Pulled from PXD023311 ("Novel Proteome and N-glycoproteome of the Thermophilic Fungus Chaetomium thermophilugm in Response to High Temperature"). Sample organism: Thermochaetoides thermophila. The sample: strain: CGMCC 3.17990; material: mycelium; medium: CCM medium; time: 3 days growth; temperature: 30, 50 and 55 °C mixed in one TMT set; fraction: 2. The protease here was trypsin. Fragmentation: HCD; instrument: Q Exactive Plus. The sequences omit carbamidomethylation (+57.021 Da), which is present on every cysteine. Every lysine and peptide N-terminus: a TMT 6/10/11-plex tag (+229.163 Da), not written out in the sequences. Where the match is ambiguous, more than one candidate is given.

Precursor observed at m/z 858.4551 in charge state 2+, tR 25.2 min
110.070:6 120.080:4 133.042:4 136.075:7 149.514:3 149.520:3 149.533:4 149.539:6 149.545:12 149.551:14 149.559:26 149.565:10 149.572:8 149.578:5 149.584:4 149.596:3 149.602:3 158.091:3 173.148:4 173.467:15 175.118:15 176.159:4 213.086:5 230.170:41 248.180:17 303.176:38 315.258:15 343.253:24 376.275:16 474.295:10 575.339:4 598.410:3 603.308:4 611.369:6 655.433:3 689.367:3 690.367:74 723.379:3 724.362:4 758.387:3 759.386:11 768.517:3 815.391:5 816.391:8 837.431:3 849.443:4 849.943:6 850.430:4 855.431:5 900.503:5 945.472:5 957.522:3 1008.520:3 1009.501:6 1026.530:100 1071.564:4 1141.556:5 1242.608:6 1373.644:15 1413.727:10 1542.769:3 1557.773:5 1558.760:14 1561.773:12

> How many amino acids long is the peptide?
The peptide is 15 residues long.

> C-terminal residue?
Arginine [R].

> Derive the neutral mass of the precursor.
The calculation (m/z − 1.00728) × 2 returns 1714.896 Da.

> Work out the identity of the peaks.
y1 +R (175.118); y3 +GA (303.176); y9 (816.391); y11 +PL (1026.530); y12 +D (1141.556); y13 +T (1242.608); y14 +M (1373.644); b1 +I (343.253); b2 +M (474.295); b3 +T (575.339); b4 +D (690.367); b6 +PL (900.503); b7 +G (957.522); b9 +GG (1071.564); b12 +LND (1413.727); y1-NH3 (158.091); y11-H2O (1008.520); y11-NH3 (1009.501); a1 (315.258); parent-H2O^2+ (849.443); parent-NH3^2+ (849.943); internal DP (213.086); whole tag (230.170)

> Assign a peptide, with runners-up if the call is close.
IMTDPLGGGLNDGAR [90%]

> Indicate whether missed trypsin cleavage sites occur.
There are none.